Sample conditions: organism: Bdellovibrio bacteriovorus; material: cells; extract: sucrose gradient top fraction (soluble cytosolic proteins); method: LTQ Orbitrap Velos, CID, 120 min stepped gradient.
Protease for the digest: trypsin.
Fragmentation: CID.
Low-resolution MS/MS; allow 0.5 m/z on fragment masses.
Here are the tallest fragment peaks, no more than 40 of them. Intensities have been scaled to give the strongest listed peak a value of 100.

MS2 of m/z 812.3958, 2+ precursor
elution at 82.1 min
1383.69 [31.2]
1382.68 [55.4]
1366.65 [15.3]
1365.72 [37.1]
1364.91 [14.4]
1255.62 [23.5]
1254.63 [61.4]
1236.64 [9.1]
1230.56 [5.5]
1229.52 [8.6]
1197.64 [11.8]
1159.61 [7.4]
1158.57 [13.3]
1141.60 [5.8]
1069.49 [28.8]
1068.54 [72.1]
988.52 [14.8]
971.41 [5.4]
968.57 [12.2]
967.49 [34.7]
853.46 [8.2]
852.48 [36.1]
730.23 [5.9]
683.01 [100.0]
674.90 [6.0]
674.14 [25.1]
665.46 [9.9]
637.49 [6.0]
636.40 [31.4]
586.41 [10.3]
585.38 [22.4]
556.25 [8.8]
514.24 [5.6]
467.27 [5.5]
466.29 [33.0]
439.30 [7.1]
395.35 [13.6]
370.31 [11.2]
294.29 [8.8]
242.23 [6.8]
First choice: IQQGETDTDGIATFK
Certainty: confident
Close rivals: none in contention
Elemental formula: C69H110N18O27
Theoretical neutral mass: 1622.7788 Da
Mass error: -1.1 ppm
Explained intensity: 81%
Cleavages seen: 10 of 14
Protein: Lipoprotein (Bd0193, Q6MR99)
Residues: 107-121
Taxon: Bdellovibrio bacteriovorus
Fragment assignments: 242.23 is b2; 294.29 is y2; 370.31 is b3; 395.35 is y3; 466.29 is y4; 467.27 is y4 M+1; 556.25 is b5; 636.40 is y6; 637.49 is y6 M+1; 683.01 is y13-H2O^2+; 852.48 is y8; 853.46 is y8 M+1; 967.49 is y9; 968.57 is y9 M+1; 971.41 is b9-NH3; 988.52 is b9; 1068.54 is y10; 1069.49 is y10 M+1; 1141.60 is b11-NH3; 1158.57 is b11; 1159.61 is b11 M+1; 1197.64 is y11; 1229.52 is b12; 1230.56 is b12 M+1; 1236.64 is y12-H2O; 1254.63 is y12; 1255.62 is y12 M+1; 1382.68 is y13; 1383.69 is y13 M+1